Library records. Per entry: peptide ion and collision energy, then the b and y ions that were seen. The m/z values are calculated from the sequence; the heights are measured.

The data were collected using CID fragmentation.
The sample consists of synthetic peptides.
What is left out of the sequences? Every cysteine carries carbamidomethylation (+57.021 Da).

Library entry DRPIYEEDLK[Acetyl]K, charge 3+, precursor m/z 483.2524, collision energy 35
(147.113,16) = y1;
(159.113,1) = y2²⁺;
(185.098,3) = b3²⁺;
(215.655,1) = y3²⁺;
(272.135,14) = b2;
(273.168,5) = y4²⁺;
(317.218,19) = y2;
(323.171,36) = b5²⁺;
(337.690,18) = y5²⁺;
(369.188,15) = b3;
(387.693,83) = b6²⁺;
(402.211,28) = y6²⁺;
(430.302,30) = y3;
(452.214,85) = b7²⁺;
(482.272,4) = b4;
(509.727,45) = b8²⁺;
(540.285,2) = y8²⁺;
(545.329,68) = y4;
(566.269,17) = b9²⁺;
(588.811,8) = y9²⁺;
(645.336,49) = b5;
(651.322,100) = b10²⁺;
(666.862,6) = y10²⁺;
(674.372,71) = y5;
(774.378,27) = b6;
(803.415,27) = y6;
(903.421,1) = b7;
(1018.448,1) = b8

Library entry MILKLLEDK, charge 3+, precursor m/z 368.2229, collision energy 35
(147.113,2) = y1;
(243.659,1) = b4²⁺;
(245.132,14) = b2;
(262.140,6) = y2;
(309.179,2) = y5²⁺;
(356.743,2) = b6²⁺;
(358.216,2) = b3;
(373.226,3) = y6²⁺;
(391.182,3) = y3;
(421.264,2) = b7²⁺;
(429.768,100) = y7²⁺;
(478.778,2) = b8²⁺;
(486.311,78) = b4;
(504.266,2) = y4;
(617.350,6) = y5;
(712.479,2) = b6;
(745.445,1) = y6

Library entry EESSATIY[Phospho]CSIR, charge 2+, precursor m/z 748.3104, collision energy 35
(259.092,2) = b2;
(288.203,4) = y2;
(346.124,3) = b3;
(375.235,5) = y3;
(433.157,3) = b4;
(446.193,2) = y6²⁺;
(496.717,3) = y7²⁺;
(504.194,9) = b5;
(532.236,3) = y8²⁺;
(535.266,23) = y4;
(575.752,3) = y9²⁺;
(605.241,5) = b6;
(619.268,16) = y10²⁺;
(683.789,18) = y11²⁺;
(718.325,18) = b7;
(778.295,100) = y5;
(891.379,33) = y6;
(961.355,4) = b8;
(992.427,61) = y7;
(1063.464,11) = y8;
(1121.386,2) = b9;
(1150.496,6) = y9;
(1208.418,2) = b10;
(1237.528,7) = y10;
(1321.502,4) = b11

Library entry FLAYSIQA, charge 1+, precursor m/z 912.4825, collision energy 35
(331.198,2) = y3;
(332.197,8) = b3;
(418.230,8) = y4;
(495.260,12) = b4;
(581.293,22) = y5;
(582.292,24) = b5;
(652.330,13) = y6;
(695.376,100) = b6;
(823.435,98) = b7

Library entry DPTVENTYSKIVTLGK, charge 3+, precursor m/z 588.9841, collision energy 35
(213.087,10) = b2;
(314.135,10) = b3;
(315.713,1) = y6²⁺;
(317.218,1) = y3;
(379.760,2) = y7²⁺;
(413.203,3) = b4;
(418.266,7) = y4;
(423.276,2) = y8²⁺;
(504.808,5) = y9²⁺;
(517.334,10) = y5;
(542.246,3) = b5;
(555.332,4) = y10²⁺;
(568.267,4) = b10²⁺;
(612.353,14) = y11²⁺;
(624.809,1) = b11²⁺;
(630.419,5) = y6;
(676.875,99) = y12²⁺;
(724.867,2) = b13²⁺;
(726.409,100) = y13²⁺;
(757.336,2) = b7;
(758.513,3) = y7;
(776.933,90) = y14²⁺;
(809.920,2) = b15²⁺;
(825.459,2) = y15²⁺;
(845.545,3) = y8;
(920.400,1) = b8;
(1007.432,1) = b9;
(1008.609,1) = y9

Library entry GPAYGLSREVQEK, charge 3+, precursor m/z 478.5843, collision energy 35
(155.081,7) = b2;
(226.119,7) = b3;
(389.182,5) = b4;
(401.714,2) = b8²⁺;
(438.233,5) = y7²⁺;
(466.235,3) = b9²⁺;
(494.775,6) = y8²⁺;
(523.285,51) = y9²⁺;
(604.817,53) = y10²⁺;
(632.325,2) = y5;
(640.336,100) = y11²⁺

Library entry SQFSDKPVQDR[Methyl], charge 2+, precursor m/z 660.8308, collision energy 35
(189.135,3) = y1;
(216.098,15) = b2;
(304.162,2) = y2;
(363.166,11) = b3;
(378.722,4) = y6²⁺;
(432.220,7) = y3;
(436.235,1) = y7²⁺;
(450.198,2) = b4;
(479.751,6) = y8²⁺;
(509.254,1) = b9²⁺;
(531.289,3) = y4;
(553.285,54) = y9²⁺;
(565.225,14) = b5;
(617.315,8) = y10²⁺;
(628.341,100) = y5;
(693.320,3) = b6;
(756.436,43) = y6;
(871.463,16) = y7;
(889.441,1) = b8;
(958.495,29) = y8;
(1017.500,2) = b9;
(1105.564,22) = y9;
(1132.527,17) = b10